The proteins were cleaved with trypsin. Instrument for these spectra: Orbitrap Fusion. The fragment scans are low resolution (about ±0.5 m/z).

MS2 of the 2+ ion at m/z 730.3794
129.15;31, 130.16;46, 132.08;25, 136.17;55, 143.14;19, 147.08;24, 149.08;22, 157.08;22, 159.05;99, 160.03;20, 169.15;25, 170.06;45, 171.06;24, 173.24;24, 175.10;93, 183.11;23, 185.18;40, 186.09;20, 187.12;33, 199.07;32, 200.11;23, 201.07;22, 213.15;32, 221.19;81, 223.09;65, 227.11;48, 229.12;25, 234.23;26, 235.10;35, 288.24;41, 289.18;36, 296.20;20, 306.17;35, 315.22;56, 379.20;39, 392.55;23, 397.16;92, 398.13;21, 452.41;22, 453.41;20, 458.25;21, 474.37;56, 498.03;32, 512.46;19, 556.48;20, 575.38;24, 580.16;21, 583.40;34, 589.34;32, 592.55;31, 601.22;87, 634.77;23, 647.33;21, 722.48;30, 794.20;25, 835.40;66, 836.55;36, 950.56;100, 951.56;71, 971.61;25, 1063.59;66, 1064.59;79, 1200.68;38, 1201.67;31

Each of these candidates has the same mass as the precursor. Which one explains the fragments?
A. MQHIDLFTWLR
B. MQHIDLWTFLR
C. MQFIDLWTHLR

Candidate A.

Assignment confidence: 99%
Assignments: 157.08 [y1-H2O] | 159.05 [W immonium] | 175.10 [y1] | 288.24 [y2] | 379.20 [b3-H2O] | 397.16 [b3] | 398.13 [b3 isotope] | 474.37 [y3] | 575.38 [y4] | 722.48 [y5] | 835.40 [y6] | 836.55 [y6 isotope] | 950.56 [y7] | 951.56 [y7 isotope] | 1063.59 [y8] | 1200.68 [y9] | 1201.67 [y9 isotope]